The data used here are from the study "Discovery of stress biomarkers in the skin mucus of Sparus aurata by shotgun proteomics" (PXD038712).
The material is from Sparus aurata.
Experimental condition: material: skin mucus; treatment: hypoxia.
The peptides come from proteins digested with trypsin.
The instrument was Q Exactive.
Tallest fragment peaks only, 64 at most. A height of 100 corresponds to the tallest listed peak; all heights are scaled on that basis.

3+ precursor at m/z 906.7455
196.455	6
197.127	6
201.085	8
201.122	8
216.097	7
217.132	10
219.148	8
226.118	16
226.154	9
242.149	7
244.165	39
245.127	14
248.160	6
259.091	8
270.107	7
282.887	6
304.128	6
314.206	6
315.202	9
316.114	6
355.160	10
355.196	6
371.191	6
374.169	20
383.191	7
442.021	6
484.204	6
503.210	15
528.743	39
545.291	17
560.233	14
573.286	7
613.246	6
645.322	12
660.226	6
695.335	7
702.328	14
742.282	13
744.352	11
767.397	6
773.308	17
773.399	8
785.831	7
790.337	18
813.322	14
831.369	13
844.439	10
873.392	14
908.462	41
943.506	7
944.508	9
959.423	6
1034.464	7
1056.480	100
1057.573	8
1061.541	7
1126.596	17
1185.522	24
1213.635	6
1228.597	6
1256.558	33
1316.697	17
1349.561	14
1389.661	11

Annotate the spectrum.
244.165 = y2 +PK, 315.202 = y3 +A, 573.286 = y5 +EE, 702.328 = y6 +E, 831.369 = y7 +E, 959.423 = y8 +Q, 1056.480 = y9 +P, 528.743 = y9++, 1185.522 = y10 +E, 1256.558 = y11 +A, 201.122 = b2 +IS, 790.337 = b7, 1034.464 = b9 +PF, 1349.561 = b12 +EEG, 226.154 = y2-H2O, 773.308 = b7-NH3, 197.127 = int(VP), 201.085 = int(AE), 216.097 = int(NT), 217.132 = int(PF-CO), 226.118 = int(PQ), 242.149 = int(GLA), 245.127 = int(PF), 259.091 = int(EE), 316.114 = int(EEG), 355.160 = int(EPQ), 371.191 = int(EGLA), 374.169 = int(PFE), 484.204 = int(EPQE), 503.210 = int(PFEE), 560.233 = int(PFEEG), 613.246 = int(PQEEE), 742.282 = int(PQEEEE)

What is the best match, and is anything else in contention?
ISNTDC(cam)VPFEEGLAEPQEEEEAPK
Certainty: secure

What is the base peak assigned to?
What appears at m/z 1056.480 is y9, namely the last 9 residues (PQEEEEAPK), charge 1+.

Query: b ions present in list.
b2, b7, b9 and b12.

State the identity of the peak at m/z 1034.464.
You are looking at b9 at m/z 1034.464, which corresponds to the first 9 residues (ISNTDCVPF), charge 1+.

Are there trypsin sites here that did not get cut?
The peptide contains none.